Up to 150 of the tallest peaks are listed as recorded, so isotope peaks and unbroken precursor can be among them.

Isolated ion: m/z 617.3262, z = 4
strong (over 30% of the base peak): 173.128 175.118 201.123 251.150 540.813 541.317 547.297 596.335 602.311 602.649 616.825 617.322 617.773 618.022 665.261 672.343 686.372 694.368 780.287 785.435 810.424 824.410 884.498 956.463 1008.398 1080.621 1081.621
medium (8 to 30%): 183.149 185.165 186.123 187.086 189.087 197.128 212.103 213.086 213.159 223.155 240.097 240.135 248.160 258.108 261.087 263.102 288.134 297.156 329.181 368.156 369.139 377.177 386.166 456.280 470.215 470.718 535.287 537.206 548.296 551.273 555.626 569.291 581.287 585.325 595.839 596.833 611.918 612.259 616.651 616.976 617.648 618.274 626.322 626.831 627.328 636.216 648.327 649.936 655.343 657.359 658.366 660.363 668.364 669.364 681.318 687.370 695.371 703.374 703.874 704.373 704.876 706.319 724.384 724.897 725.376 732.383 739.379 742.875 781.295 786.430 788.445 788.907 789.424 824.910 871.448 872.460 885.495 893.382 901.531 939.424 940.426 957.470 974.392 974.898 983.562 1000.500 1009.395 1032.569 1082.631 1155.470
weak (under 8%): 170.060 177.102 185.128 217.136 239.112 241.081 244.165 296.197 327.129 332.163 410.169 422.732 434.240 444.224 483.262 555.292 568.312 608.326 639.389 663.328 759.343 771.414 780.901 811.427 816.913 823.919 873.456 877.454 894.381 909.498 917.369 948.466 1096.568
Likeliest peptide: KLDVETWQQEQPVVLHTWTK as its M+1 isotope [0.90]
Modified residues: none
Elemental formula: C113H173N29O33
Cleavages seen: 13 of 19
Source protein: Zinc finger ZZ-type and EF-hand domain-containing protein 1 (ZZEF1, O43149)
Observed mass: 2465.276 Da (M+1 peak)
Matched peaks: y2 at 248.160, y3 at 434.240, y4 at 535.287, y5 at 672.343, y6 at 785.435, y7 at 884.498, y8 at 983.562, y9 at 1080.621, y9²⁺ at 540.813, b4 at 456.280, b5 at 585.325, b6 at 686.372, b7 at 872.460, b8 at 1000.500, y10-H2O²⁺ at 595.839, y10-NH3²⁺ at 596.335, y11-H2O²⁺ at 660.363, y12-H2O²⁺ at 724.384, y13-NH3²⁺ at 788.907, b6-H2O at 668.364, internal PVV at 296.197, internal QQE-H2O at 368.156, internal QQE at 386.166, y9²⁺ M+1 at 541.317, y10-NH3²⁺ M+1 at 596.833, b6-H2O M+1 at 669.364, b6 M+1 at 687.370, b7 M+1 at 873.456, y7 M+1 at 885.495, y9 M+1 at 1081.621, y9 M+2 at 1082.631

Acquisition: Species of origin: Homo sapiens. Recorded for this sample: material: colon mucosal biopsy (sigmoid colon); clinical group: healthy; treatment: snap frozen; time: 0 min before stabilization; method: label-free nanoLC-MS/MS, Q Exactive Plus, positive HCD. Protein digestion was performed with trypsin. How were the ions fragmented? By HCD.